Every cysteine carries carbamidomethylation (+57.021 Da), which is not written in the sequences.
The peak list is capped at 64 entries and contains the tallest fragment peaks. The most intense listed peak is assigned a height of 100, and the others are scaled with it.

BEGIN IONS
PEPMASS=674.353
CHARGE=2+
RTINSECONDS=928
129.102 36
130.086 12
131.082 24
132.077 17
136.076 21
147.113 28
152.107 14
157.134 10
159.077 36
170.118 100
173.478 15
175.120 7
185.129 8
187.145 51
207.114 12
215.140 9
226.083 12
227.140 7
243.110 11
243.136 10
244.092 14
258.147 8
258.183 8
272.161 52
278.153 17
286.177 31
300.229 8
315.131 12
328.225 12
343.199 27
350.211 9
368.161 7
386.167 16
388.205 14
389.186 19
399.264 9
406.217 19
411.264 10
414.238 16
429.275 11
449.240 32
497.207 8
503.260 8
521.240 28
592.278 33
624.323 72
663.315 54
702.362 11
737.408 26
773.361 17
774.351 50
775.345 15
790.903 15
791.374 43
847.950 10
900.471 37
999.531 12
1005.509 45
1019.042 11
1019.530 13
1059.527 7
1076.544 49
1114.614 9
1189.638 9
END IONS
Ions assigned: 147.113 (y1 +K), 278.153 (y2 +M), 406.217 (y3 +Q), 521.240 (y4 +D), 592.278 (y5 +A), 663.315 (y6 +A), 791.374 (y7 +Q), 1005.509 (y8 +K[hydroxyisobutyryl]), 503.260 (y8(2+)), 1076.544 (y9 +A), 1189.638 (y10 +I), 159.077 (b2 +SA), 272.161 (b3 +I), 343.199 (b4 +A), 414.238 (b8(2+)), 129.102 (y1-H2O), 130.086 (y1-NH3), 388.205 (y3-H2O), 389.186 (y3-NH3), 773.361 (y7-H2O), 774.351 (y7-NH3), 1059.527 (y9-NH3), 131.082 (a2), 157.134 (AI-CO internal), 185.129 (AI internal), 244.092 (DQ internal), 258.183 (AK[hydroxyisobutyryl]-CO internal), 286.177 (AK[hydroxyisobutyryl] internal), 315.131 (ADQ internal), 386.167 (QAAD internal), 399.264 (IAK[hydroxyisobutyryl] internal)
Hits:
1) SAIAK[hydroxyisobutyryl]QAADQMK (90%)
PTMs: hydroxyisobutyrylation on K5; Formula: C56H98N16O20S; Theoretical neutral mass: 1346.6864 Da; Bonds covered: 10 of 11; Protein: Radixin (Rdx, P26043); Species: Mus musculus; Observed mass: 1346.691 Da

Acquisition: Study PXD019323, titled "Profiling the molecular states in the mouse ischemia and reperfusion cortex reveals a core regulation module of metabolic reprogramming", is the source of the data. In terms of species, the sample is from Mus musculus. Protease for the digest: trypsin. Fragment spectra were generated by HCD and measured on Q Exactive Plus.